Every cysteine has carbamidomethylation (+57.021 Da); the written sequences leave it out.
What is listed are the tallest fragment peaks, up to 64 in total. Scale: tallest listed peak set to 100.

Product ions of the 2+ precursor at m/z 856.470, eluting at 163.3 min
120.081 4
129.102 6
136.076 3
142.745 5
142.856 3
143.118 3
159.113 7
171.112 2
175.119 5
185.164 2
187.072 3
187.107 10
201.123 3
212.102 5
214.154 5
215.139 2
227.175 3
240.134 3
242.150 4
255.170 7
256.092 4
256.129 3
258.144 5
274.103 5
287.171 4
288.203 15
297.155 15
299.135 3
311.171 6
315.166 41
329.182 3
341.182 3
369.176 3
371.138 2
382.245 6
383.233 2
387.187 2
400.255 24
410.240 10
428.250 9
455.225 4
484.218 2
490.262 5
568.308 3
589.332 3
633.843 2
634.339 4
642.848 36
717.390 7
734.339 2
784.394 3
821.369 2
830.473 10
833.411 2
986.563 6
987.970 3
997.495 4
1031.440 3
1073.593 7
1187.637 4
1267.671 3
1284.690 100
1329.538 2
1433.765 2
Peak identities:
175.119  y1
288.203  y2
490.262  y4
589.332  y5
717.390  y6
830.473  y7
986.563  y9
1073.593  y10
1187.637  y11
1284.690  y12
642.848  y12²⁺
187.107  b2
258.144  b3
315.166  b4
428.250  b5
1267.671  y12-NH3
633.843  y12-H2O²⁺
634.339  y12-NH3²⁺
240.134  b3-H2O
297.155  b4-H2O
410.240  b5-H2O
159.113  a2
287.171  a4
400.255  a5
143.118  internal VA-CO
171.112  internal VA
212.102  internal PN
214.154  internal IQ-CO
242.150  internal IQ
299.135  internal PNS
455.225  internal PNSGV
568.308  internal PNSGVI
Top hit: SVAGIPNSGVIQVSDLR
Reliability: high, 99%
Modifications: none | Bonds covered: 13 of 16

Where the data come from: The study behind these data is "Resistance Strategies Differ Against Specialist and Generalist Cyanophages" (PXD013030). Sample details: organism: Synechococcus; treatment: cyanophage infection. Proteolysis: trypsin. Note that the data were acquired on Q Exactive with HCD fragmentation.